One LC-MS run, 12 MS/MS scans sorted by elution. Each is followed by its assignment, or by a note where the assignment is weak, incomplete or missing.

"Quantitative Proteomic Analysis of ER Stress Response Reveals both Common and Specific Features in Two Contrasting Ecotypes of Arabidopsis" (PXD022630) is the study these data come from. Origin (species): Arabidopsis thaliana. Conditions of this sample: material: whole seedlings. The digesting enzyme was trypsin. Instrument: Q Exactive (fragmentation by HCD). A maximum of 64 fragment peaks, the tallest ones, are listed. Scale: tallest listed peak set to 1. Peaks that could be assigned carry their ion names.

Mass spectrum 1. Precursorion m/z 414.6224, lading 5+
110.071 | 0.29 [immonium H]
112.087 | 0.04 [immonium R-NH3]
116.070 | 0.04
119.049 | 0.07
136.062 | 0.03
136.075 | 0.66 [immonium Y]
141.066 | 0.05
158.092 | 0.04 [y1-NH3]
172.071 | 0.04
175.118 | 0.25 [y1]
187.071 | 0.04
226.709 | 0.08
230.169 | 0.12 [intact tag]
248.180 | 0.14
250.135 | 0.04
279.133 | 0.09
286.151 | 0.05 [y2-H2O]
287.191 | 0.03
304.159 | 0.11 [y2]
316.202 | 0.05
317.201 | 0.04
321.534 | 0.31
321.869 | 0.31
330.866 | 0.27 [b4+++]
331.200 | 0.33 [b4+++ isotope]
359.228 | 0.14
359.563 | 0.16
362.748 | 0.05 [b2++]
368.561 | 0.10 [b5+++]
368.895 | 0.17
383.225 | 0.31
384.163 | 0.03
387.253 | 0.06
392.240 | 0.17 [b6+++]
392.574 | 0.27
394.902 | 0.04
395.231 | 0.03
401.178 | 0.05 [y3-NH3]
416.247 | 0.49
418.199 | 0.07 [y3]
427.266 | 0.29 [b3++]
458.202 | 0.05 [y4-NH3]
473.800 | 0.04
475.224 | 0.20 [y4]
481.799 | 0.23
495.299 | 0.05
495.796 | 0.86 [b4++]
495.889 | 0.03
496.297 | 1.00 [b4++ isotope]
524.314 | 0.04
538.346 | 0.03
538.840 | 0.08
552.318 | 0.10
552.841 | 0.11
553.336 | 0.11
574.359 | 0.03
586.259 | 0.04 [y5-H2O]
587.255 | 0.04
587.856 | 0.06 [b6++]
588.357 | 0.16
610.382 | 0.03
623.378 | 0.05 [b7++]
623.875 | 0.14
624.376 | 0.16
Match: [+229.1629]-HK[+229.1629]EHIAAYGEGNER 0.99
Molecular formula: C84[13C]8H143N25[15N]2O27 | Monoisotopic mass: 2068.0856 Da | Error: -4.8 ppm

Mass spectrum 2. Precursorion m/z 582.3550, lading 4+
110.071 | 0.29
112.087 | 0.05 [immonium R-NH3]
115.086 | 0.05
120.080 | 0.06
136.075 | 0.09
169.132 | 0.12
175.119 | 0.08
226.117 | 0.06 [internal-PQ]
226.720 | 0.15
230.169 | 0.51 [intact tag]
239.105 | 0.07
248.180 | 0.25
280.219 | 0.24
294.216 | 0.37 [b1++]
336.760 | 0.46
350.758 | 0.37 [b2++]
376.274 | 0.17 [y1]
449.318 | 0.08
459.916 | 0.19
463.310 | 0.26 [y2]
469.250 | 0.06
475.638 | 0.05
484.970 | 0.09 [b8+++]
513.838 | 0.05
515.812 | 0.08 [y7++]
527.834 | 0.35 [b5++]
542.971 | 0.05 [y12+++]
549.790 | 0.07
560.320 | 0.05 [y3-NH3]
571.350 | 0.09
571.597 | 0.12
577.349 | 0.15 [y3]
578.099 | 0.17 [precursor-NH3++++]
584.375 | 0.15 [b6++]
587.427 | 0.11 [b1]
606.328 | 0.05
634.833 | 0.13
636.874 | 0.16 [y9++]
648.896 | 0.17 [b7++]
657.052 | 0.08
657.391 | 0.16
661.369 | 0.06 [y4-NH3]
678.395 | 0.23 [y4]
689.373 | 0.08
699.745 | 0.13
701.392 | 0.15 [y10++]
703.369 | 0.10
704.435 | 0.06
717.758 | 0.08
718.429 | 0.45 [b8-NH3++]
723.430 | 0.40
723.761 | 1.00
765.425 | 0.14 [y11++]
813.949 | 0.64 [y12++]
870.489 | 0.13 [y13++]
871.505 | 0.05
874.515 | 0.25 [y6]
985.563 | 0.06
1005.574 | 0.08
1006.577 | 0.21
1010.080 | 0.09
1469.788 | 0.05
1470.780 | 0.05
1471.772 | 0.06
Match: [+229.1629]-K[+229.1629]LPQEIERPVTNSK[+229.1629] 0.99
Molecular formula: C95[13C]12H183N24[15N]3O29 | Monoisotopic mass: 2325.3989 Da | Error: -3.4 ppm

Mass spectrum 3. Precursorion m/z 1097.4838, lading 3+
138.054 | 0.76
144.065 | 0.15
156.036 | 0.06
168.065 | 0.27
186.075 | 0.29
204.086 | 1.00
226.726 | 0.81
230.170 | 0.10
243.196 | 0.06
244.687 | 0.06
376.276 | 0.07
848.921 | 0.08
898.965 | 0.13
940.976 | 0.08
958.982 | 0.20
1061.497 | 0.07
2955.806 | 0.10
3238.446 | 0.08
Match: unassigned

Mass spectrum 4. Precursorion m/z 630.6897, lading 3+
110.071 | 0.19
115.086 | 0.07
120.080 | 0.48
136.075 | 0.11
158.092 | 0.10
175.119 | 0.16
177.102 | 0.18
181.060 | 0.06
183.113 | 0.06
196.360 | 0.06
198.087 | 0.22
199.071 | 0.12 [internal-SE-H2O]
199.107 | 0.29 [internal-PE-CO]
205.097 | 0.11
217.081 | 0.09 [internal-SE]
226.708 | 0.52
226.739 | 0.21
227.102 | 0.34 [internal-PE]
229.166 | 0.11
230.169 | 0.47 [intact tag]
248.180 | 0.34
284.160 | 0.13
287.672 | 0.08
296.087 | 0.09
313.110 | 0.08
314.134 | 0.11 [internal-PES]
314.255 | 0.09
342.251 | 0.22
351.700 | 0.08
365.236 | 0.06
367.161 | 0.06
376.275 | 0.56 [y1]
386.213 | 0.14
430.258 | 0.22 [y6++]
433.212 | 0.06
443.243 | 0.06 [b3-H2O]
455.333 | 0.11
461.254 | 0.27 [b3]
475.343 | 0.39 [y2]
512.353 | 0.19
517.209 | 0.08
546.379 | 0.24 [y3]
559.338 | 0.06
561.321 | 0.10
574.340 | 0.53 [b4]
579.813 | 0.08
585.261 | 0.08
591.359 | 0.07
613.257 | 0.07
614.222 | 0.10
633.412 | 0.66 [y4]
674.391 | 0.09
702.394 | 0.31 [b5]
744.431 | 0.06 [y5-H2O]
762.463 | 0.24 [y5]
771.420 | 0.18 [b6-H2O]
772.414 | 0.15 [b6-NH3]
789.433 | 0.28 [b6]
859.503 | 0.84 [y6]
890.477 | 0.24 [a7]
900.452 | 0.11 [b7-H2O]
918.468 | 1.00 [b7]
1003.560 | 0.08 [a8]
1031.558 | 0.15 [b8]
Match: [+229.1629]-GSSLQSEIPESAVK[+229.1629] 0.99
Molecular formula: C76[13C]8H142N18[15N]2O28 | Monoisotopic mass: 1889.0512 Da | Error: -2.1 ppm

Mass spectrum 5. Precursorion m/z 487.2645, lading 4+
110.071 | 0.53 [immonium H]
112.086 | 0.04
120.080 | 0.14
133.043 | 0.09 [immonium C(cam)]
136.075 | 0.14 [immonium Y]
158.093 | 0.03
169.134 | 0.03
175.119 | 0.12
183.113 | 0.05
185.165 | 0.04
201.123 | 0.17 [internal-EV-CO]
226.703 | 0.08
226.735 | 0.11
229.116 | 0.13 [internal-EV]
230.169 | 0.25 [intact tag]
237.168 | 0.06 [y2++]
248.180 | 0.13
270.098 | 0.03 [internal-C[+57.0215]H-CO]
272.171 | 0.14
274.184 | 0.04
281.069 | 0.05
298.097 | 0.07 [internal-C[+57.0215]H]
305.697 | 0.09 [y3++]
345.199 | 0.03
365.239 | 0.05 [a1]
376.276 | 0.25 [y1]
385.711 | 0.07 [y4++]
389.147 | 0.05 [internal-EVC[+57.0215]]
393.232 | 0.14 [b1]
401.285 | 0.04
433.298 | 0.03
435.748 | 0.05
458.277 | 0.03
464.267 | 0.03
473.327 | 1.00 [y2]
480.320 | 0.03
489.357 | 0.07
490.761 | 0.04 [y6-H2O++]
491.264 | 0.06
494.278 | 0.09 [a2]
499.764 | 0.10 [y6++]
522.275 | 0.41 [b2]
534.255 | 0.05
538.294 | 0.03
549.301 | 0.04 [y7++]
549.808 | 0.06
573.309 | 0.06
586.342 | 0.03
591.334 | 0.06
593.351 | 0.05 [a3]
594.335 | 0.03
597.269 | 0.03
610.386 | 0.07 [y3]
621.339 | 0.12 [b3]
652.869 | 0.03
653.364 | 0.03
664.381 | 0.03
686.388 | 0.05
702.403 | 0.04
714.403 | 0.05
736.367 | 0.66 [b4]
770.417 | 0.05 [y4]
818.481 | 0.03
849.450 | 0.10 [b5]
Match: [+229.1629]-YEVDLVEVC[+57.0215]HPK[+229.1629] 0.99
Molecular formula: C82[13C]8H142N18[15N]2O25S | Monoisotopic mass: 1945.0385 Da | Error: -4.9 ppm

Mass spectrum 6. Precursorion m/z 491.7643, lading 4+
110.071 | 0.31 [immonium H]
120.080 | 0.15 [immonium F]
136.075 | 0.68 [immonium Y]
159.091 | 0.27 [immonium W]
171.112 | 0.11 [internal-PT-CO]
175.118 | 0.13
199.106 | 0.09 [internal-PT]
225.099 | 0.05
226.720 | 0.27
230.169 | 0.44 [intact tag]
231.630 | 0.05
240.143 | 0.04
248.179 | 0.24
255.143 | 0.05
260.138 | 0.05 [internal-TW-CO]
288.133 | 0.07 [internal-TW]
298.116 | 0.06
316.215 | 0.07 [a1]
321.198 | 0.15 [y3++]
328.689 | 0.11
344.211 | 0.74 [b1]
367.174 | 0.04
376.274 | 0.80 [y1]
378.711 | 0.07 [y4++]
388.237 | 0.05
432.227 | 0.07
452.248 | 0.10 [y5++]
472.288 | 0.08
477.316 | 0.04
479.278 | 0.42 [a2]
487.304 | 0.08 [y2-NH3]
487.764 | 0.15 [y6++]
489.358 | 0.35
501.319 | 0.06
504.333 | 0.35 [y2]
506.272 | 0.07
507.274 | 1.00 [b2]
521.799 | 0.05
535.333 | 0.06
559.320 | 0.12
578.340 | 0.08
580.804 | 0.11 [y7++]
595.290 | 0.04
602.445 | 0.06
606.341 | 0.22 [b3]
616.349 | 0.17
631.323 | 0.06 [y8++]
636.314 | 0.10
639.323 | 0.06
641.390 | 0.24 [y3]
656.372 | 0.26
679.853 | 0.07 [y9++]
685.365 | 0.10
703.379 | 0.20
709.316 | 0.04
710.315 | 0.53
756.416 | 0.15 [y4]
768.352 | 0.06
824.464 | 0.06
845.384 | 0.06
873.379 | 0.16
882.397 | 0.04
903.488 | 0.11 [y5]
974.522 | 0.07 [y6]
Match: [+229.1629]-NYVPTWAFDHQK[+229.1629] 0.99
Molecular formula: C87[13C]8H136N20[15N]2O23 | Monoisotopic mass: 1963.0358 Da | Error: -3.9 ppm

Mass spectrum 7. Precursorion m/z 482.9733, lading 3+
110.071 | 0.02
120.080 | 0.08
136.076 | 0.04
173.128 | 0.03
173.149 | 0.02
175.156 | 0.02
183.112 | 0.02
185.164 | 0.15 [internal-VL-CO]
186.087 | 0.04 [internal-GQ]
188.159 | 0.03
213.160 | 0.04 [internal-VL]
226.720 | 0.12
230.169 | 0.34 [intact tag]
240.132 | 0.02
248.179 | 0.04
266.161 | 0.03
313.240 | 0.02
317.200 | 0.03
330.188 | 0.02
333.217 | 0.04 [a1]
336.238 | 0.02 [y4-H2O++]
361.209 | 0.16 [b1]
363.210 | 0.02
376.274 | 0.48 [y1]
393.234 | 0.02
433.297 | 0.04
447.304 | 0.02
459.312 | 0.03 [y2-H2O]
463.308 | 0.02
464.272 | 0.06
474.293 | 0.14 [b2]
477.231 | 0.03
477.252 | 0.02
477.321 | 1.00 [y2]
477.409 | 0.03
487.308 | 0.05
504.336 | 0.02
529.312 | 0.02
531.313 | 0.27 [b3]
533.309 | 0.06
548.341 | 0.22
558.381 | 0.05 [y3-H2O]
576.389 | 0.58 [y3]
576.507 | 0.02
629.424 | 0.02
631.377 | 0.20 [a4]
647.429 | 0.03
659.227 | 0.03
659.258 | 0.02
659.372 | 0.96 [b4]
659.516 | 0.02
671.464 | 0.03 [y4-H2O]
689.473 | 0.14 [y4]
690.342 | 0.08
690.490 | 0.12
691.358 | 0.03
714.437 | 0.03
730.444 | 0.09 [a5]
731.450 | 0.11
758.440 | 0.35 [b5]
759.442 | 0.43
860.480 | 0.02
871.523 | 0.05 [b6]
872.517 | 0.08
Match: [+229.1629]-MLGQVLVTK[+229.1629] 0.99
Molecular formula: C60[13C]8H121N13[15N]2O16S | Monoisotopic mass: 1445.9046 Da | Error: -4.5 ppm

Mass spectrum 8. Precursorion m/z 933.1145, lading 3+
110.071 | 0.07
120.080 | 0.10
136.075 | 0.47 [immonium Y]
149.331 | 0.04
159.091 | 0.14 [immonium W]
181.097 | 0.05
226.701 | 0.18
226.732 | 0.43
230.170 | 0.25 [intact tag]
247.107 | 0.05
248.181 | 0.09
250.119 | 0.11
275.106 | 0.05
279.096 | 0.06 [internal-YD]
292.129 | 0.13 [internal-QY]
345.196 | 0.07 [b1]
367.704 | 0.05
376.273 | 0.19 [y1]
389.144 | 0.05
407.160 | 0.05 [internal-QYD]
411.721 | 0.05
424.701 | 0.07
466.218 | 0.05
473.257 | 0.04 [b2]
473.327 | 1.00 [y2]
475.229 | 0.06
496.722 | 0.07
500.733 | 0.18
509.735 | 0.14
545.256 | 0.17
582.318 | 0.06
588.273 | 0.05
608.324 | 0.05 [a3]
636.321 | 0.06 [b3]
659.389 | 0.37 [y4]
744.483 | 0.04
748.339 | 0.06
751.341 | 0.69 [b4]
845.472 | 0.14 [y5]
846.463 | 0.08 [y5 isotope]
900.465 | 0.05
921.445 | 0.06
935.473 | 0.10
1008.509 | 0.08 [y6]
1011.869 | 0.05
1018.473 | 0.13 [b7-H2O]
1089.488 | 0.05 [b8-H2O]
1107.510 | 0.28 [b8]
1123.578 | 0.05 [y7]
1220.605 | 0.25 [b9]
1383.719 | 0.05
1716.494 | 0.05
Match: [+229.1629]-DQYDPTSALYQYDYWGEPK[+229.1629] 0.99
Molecular formula: C124[13C]8H183N25[15N]2O40 | Monoisotopic mass: 2796.3325 Da | Error: -3.9 ppm

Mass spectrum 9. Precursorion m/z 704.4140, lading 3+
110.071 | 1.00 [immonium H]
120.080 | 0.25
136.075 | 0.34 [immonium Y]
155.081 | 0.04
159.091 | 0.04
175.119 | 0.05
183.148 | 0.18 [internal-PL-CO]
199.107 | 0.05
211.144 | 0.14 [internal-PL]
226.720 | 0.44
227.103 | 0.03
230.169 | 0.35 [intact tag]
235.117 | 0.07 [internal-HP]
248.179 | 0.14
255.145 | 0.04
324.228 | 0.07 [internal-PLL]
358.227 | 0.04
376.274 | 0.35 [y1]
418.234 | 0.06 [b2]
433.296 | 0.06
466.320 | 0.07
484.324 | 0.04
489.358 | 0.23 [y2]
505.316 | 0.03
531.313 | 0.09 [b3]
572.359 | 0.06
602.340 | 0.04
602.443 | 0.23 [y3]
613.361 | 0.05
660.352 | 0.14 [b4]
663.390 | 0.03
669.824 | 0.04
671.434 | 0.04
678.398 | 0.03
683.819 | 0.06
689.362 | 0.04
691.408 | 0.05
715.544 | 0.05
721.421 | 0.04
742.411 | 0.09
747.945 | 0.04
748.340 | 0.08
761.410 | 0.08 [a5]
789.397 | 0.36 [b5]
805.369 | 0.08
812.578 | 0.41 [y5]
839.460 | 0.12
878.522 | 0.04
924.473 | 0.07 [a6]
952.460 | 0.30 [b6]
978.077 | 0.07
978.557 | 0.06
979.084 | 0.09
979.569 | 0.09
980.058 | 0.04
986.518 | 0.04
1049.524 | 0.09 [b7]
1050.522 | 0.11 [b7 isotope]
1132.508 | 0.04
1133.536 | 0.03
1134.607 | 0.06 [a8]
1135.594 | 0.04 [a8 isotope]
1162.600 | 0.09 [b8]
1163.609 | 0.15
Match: [+229.1629]-GMLEEYPLHPLLLK[+229.1629] 0.99
Molecular formula: C94[13C]8H165N19[15N]2O24S | Monoisotopic mass: 2110.2266 Da | Error: -3.0 ppm

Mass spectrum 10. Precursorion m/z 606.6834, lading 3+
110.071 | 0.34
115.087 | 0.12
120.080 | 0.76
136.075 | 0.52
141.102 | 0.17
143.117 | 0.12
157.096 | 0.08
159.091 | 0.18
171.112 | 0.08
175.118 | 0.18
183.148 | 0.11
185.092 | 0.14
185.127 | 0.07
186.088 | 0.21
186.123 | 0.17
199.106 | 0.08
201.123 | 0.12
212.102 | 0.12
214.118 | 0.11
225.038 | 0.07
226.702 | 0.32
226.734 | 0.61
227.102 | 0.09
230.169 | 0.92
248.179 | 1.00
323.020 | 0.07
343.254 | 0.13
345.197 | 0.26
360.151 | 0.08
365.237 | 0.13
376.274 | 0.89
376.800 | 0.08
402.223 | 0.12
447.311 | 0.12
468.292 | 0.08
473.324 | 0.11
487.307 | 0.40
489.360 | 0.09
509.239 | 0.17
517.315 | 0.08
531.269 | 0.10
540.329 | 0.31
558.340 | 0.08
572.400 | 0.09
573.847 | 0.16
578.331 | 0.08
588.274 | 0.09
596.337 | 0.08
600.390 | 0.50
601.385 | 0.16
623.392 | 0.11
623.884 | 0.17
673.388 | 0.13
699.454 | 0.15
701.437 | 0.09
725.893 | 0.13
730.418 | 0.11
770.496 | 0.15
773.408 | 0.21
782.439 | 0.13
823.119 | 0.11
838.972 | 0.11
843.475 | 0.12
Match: unidentified

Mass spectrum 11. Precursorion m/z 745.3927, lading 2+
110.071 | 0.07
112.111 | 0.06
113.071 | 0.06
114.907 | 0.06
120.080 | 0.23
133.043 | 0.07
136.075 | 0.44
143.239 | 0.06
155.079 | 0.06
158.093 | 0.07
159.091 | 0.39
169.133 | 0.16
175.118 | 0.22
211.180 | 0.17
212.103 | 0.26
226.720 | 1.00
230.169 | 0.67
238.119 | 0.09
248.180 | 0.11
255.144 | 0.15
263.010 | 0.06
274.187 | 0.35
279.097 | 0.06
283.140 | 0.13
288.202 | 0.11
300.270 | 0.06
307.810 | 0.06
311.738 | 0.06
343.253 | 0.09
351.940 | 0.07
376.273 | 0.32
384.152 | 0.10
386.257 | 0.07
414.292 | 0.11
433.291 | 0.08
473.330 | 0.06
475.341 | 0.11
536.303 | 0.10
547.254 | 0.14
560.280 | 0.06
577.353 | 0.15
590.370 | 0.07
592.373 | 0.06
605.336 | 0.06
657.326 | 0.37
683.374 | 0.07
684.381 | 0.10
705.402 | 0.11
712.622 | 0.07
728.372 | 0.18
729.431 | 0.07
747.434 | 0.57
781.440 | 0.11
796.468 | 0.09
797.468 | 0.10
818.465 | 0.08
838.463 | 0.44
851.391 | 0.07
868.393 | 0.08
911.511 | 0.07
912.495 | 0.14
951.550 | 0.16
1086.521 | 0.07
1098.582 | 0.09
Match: not identified

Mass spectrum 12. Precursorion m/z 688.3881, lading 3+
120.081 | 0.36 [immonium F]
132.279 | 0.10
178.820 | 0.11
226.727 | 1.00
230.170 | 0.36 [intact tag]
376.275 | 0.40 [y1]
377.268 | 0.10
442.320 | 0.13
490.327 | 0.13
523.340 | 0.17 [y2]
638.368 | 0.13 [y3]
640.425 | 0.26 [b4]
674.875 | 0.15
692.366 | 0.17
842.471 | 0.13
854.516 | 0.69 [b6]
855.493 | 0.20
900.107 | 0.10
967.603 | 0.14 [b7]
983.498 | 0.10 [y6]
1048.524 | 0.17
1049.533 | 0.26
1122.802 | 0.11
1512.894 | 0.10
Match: [+229.1629]-VTPLVDILQGC[+57.0215]DFK[+229.1629] 0.95
Molecular formula: C88[13C]8H157N19[15N]2O26S | Monoisotopic mass: 2062.1538 Da | Error: -5.5 ppm